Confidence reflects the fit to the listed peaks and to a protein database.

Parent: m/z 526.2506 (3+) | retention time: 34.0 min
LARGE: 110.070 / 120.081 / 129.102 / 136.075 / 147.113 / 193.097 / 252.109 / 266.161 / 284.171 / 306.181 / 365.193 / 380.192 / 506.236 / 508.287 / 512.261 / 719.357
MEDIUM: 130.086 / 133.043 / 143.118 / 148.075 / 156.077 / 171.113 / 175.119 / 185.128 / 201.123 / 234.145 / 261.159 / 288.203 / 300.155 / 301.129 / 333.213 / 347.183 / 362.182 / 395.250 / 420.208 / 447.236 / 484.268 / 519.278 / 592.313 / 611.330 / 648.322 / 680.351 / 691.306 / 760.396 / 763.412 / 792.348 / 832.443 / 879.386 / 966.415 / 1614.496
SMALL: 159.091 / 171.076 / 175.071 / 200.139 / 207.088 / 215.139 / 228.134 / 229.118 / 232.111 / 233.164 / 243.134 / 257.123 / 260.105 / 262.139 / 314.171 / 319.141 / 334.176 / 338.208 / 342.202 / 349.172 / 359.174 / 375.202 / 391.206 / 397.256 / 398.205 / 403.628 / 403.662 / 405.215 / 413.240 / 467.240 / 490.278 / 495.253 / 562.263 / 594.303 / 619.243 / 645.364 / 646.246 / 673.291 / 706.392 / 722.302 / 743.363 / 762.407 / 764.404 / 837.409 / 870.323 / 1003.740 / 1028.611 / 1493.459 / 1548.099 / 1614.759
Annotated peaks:
147.11,y1+ +K
284.17,y2+ +H
447.24,y3+ +Y
562.26,y4+ +D
691.31,y5+ +E
792.35,y6+ +T
879.39,y7+ +S
966.42,y8+ +S
252.11,b2+ +HN
365.19,b3+ +L
512.26,b4+ +F
611.33,b5+ +V
129.10,y1-H2O+
130.09,y1-NH3+
266.16,y2-H2O+
673.29,y5-H2O+
347.18,b3-H2O+
594.30,b5-NH3+
680.35,b6-H2O+
484.27,a4+
334.18,internal FVS
375.20,internal NLF
110.07,immonium H
120.08,immonium F
136.08,immonium Y
Candidates, best first: {"HNLFVSSTEDYHK": "firm, 99%"}
PTMs: none
Chemical formula: C70H101N19O23
Calculated monoisotopic mass: 1575.7318 Da
Cleavages seen: 11 of 12
Species: Schistosoma mansoni
Residues the ladder does not order: H1-N2

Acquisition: The specimen is from Schistosoma mansoni. Cleavage enzyme: trypsin. Source instrument: Q Exactive HF.